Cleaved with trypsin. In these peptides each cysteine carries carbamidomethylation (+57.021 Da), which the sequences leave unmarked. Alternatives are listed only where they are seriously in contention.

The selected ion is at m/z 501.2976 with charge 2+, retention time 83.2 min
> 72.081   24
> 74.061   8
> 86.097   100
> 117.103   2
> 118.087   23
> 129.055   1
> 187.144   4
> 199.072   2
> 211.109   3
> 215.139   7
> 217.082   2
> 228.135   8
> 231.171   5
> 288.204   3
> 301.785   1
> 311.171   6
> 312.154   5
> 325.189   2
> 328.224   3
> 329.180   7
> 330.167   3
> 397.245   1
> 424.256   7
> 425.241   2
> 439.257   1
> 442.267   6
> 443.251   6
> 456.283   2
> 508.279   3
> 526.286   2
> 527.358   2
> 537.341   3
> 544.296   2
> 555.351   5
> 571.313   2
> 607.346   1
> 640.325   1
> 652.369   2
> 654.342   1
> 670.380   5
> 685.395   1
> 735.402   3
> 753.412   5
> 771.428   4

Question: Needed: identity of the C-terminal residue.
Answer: Valine, V.

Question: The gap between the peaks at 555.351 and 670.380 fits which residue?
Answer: For a gap of 115.029, the match is aspartate (D), with residue mass 115.027.

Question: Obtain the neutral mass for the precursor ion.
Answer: Applying (m/z − 1.00728) × 2 yields 1000.581 Da.

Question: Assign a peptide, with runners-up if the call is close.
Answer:
1. VQTLLDTIV - 0.99

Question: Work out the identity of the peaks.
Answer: {"86.097": "imm L/I", "72.081": "imm V", "118.087": "y(1)+", "228.135": "b(2)+", "74.061": "imm T", "424.256": "b(4)-H2O+", "215.139": "internal TL", "329.180": "b(3)+", "442.267": "b(4)+", "443.251": "internal TLLD", "311.171": "b(3)-H2O+", "753.412": "b(7)-H2O+", "231.171": "y(2)+", "312.154": "b(3)-NH3+", "555.351": "b(5)+", "670.380": "b(6)+", "187.144": "internal TL-CO", "771.428": "b(7)+", "328.224": "internal TLL", "211.109": "b(2)-NH3+", "537.341": "b(5)-H2O+", "330.167": "internal LDT", "425.241": "b(4)-NH3+", "652.369": "b(6)-H2O+", "456.283": "internal QTLL", "527.358": "a(5)+", "199.072": "internal DT-H2O", "217.082": "internal DT"}

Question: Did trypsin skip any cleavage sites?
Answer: No missed sites.

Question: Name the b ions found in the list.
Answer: b2, b3, b4, b5, b6 and b7.

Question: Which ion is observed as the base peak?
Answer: The peak at m/z 86.097 is assigned to imm L/I, which represents the immonium ion of leucine or isoleucine.

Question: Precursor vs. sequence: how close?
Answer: Error +0.2 ppm vs. calculated m/z 501.2975.